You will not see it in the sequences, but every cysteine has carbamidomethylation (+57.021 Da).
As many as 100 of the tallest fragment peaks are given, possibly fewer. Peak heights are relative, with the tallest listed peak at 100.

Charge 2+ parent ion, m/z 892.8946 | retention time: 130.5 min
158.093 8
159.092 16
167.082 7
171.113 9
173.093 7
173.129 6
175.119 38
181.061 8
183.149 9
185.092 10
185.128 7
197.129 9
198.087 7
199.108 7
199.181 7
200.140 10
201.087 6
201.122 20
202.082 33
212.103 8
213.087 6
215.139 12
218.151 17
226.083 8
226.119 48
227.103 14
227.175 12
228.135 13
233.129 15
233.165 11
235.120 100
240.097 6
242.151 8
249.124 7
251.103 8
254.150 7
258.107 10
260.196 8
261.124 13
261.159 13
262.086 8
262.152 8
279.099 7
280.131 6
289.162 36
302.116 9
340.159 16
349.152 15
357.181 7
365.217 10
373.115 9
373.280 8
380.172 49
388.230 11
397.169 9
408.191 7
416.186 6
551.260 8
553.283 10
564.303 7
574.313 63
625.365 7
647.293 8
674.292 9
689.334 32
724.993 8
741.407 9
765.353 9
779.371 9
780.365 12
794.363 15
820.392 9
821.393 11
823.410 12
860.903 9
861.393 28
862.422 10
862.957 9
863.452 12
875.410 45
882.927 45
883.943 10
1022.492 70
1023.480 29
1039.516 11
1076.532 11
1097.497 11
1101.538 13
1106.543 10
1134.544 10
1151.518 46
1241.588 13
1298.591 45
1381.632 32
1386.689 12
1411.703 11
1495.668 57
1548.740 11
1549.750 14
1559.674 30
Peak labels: {"175.119": "y1 +R", "289.162": "y3 +GG", "388.230": "y4 +V", "574.313": "y5 +W", "689.334": "y6 +D", "875.410": "y7 +W", "1022.492": "y8 +F", "1151.518": "y9 +E", "1298.591": "y10 +F", "1559.674": "y12 +NM(+15.99)", "226.119": "b2 +PQ", "340.159": "b3 +N", "158.093": "y1-NH3", "1381.632": "y11-CH4SO", "1495.668": "y12-CH4SO", "159.092": "immonium W"}
Matches: {"PQNM(+15.99)FEFWDWVGGR": "99%"}
Elemental formula: C83H109N21O22S
Bonds covered: 11 of 13
Protein match: Glucose-6-phosphate isomerase (GPI, P06744)
Observed mass: 1783.775 Da

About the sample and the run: Organism of origin: Homo sapiens. Recorded for this sample: material: monocyte culture supernatant (secretome); method: SDS-PAGE in-gel digest, nanoLC-MS/MS Q Exactive HCD, label-free. Peptide fragmentation: HCD.